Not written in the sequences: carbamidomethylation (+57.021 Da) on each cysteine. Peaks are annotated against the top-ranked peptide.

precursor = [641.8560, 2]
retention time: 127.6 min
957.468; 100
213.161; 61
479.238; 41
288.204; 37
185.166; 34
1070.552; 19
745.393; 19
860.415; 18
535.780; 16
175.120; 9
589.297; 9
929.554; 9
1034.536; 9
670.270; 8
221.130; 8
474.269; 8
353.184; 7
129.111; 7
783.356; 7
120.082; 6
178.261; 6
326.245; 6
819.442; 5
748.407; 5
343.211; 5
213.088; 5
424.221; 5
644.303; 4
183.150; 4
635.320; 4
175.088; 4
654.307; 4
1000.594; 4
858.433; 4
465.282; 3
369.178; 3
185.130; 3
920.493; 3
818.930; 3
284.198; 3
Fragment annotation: y1 +R (175.120), y2 +I (288.204), y4 +AD (474.269), y5 +D (589.297), y7 +GV (745.393), y8 +D (860.415), y9 +P (957.468), y9²⁺ (479.238), y10 +L (1070.552), y10²⁺ (535.780), b2 +IV (213.161), b3 +L (326.245), a2 (185.166), int PD (213.088), int PDGV (369.178)
Call: IVLPDGVDADIR
Probability correct: 0.99
Theoretical neutral mass: 1281.6929 Da; Precursor mass error: +3.6 ppm; Bonds covered: 8 of 11; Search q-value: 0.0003; Source protein: Glutathione S-transferase protein (RHE_CH04014, Q2K328); Protein positions: 125-136; Organism: Rhizobium etli; Order not fixed by the main ion series: I1-V2, G6-V7, A9-D10

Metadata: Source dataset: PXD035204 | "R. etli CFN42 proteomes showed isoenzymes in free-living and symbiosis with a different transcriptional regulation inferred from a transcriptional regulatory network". Sample species: Rhizobium etli CFN 42. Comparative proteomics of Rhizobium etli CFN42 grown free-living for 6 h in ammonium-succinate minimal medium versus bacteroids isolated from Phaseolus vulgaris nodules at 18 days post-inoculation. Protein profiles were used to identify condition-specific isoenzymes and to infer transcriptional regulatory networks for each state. Recorded for this sample: strain: CFN42; material: bacteroids from root nodules; setting: symbiosis with Phaseolus vulgaris; time: 18 days post-inoculation. enzyme=trypsin. Instrument: LTQ (fragmentation by HCD).